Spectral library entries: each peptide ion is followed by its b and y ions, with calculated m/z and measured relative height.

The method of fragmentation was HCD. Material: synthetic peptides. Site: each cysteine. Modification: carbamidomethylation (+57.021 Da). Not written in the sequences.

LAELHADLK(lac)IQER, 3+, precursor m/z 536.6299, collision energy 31
175.1190 82 y1
185.1284 39 b2
216.6137 3 y3^2
304.1616 21 y2
314.1711 8 b3
318.1792 1 b6^2
375.6927 1 b7^2
432.2201 54 y3
487.2693 2 y7^2
532.2928 1 b9^2
545.3042 74 y4
591.3173 100 y9^2
635.3511 10 b6
647.8593 16 y10^2
712.3806 21 y11^2
717.3854 2 b12^2
745.4203 25 y5
747.8992 95 y12^2
750.3781 21 b7
858.5043 20 y6
863.4622 16 b8
973.5313 23 y7
1044.5684 46 y8
1063.5782 4 b9
1176.6624 1 b10
1181.6273 8 y9
1294.7114 9 y10

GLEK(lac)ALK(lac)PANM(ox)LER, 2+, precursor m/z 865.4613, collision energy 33
171.1128 9 b2
175.1190 15 y1
300.1554 7 b3
304.1616 3 y2
417.2456 2 y3
500.2715 13 b4
523.7686 2 y8^2
564.2810 2 y4
571.3086 17 b5
678.3239 3 y5
684.3926 10 b6
749.3610 3 y6
846.4138 100 y7
884.5088 5 b7
1046.5299 28 y8
1159.6140 23 y9
1166.6416 27 b10
1230.6511 20 y10
1430.7672 4 y11

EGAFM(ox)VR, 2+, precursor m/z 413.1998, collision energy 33
175.1190 100 y1
187.0713 12 b2
274.1874 83 y2
284.6492 24 y4^2
320.1678 5 y5^2
421.2228 95 y3
568.2912 61 y4
639.3283 13 y5
696.3497 10 y6

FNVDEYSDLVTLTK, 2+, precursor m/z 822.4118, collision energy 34
147.1128 7 y1
248.1605 17 y2
262.1186 100 b2
361.1870 7 b3
361.2445 10 y3
462.2922 35 y4
476.2140 4 b4
561.3607 11 y5
605.2566 1 b5
674.4447 10 y6
768.3199 1 b6
789.4716 7 y7
876.5037 22 y8
1039.5670 21 y9
1168.6096 10 y10
1283.6366 25 y11
1382.7050 10 y12
1497.7108 1 b13